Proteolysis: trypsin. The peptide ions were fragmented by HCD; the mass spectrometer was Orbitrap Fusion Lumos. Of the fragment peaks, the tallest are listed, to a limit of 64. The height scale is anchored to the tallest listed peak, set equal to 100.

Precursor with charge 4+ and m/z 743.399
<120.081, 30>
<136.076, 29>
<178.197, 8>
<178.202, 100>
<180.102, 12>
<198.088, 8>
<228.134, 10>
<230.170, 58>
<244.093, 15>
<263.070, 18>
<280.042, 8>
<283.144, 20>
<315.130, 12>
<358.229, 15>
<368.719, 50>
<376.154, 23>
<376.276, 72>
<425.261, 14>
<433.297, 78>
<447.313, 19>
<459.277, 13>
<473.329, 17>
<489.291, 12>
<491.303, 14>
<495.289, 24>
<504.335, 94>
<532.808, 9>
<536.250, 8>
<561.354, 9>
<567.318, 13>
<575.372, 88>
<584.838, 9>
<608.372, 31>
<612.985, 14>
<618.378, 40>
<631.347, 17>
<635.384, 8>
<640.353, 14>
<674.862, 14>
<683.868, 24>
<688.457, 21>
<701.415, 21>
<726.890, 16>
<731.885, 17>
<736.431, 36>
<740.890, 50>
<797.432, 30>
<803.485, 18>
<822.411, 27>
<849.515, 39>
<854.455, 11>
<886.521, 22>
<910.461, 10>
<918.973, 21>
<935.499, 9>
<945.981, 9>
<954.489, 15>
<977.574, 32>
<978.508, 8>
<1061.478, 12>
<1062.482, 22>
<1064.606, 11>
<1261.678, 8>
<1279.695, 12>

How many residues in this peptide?
The peptide is 23 residues long.

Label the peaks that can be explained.
| m/z | ion |
|---|---|
| 228.134 | NL internal |
| 230.170 | intact tag |
| 244.093 | NE internal |
| 263.070 | M[Oxidation]D internal |
| 315.130 | NEA internal |
| 358.229 | b1 |
| 368.719 | b4^2 |
| 376.154 | IM[Oxidation]D internal |
| 376.276 | y1 |
| 425.261 | b5^2 |
| 433.297 | y2 |
| 489.291 | b6^2 |
| 495.289 | b2 |
| 504.335 | y3 |
| 532.808 | b7^2 |
| 567.318 | b8-18^2 |
| 575.372 | y4 |
| 608.372 | b3 |
| 631.347 | b9-18^2 |
| 640.353 | b9^2 |
| 674.862 | b10-18^2 |
| 683.868 | b10^2 |
| 688.457 | y5 |
| 731.885 | b11-18^2 |
| 736.431 | b4 |
| 740.890 | b11^2 |
| 797.432 | b12^2 |
| 803.485 | y6 |
| 849.515 | b5 |
| 854.455 | b13^2 |
| 886.521 | y7-64 |
| 918.973 | b14^2 |
| 945.981 | b15-17^2 |
| 954.489 | b15^2 |
| 977.574 | b6 |
| 1064.606 | b7 |
| 1261.678 | b9-18 |
| 1279.695 | b9 |

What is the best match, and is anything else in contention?
[TMT6plex]-QHLQIQSSQSNLNEAIM[Oxidation]DLAAGK[TMT6plex] - 99%

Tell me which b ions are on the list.
b1, b2, b3, b4, b5, b6, b7, b9, b10, b11, b12, b13, b14 and b15.

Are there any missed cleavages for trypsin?
None.

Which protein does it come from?
Glycine N-acyltransferase-like protein (Gm4952, Q5FW57), residues 99 to 121.